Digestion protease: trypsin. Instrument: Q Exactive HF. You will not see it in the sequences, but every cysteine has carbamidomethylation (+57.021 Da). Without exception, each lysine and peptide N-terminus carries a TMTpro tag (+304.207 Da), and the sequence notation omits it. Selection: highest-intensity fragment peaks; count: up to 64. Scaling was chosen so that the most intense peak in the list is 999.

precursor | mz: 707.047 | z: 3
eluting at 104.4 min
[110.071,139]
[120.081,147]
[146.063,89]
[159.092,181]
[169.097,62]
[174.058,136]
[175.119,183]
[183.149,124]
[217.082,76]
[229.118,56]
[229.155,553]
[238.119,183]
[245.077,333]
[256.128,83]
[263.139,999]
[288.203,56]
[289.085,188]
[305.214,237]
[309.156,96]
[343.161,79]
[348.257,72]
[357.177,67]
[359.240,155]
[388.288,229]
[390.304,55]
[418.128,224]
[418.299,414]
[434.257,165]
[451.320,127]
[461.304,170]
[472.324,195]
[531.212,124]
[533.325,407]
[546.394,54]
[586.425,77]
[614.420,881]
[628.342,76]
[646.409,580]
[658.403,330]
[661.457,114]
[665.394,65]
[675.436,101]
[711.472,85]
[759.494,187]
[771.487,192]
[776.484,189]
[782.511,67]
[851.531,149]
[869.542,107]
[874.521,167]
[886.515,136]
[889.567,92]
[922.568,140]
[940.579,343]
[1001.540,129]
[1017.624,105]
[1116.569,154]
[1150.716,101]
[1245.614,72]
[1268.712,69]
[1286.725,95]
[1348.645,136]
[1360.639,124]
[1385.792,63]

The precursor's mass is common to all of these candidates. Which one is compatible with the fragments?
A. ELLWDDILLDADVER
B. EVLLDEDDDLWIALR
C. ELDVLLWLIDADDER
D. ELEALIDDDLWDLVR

Option B, EVLLDEDDDLWIALR. b and y ions matched in the spectrum: 2 for A, 17 for B, 4 for C and 2 for D.

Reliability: 99%
Peak identities: 159.09 imm(W) | 175.12 y1 | 288.20 y2 | 305.21 whole tag | 359.24 y3 | 434.26 b1 | 472.32 y4 | 533.33 b2 | 646.41 b3 | 658.40 y5 | 759.49 b4 | 771.49 y6 | 874.52 b5 | 886.52 y7 | 1001.54 y8 | 1116.57 y9 | 1245.61 y10 | 1348.65 b9 | 1360.64 y11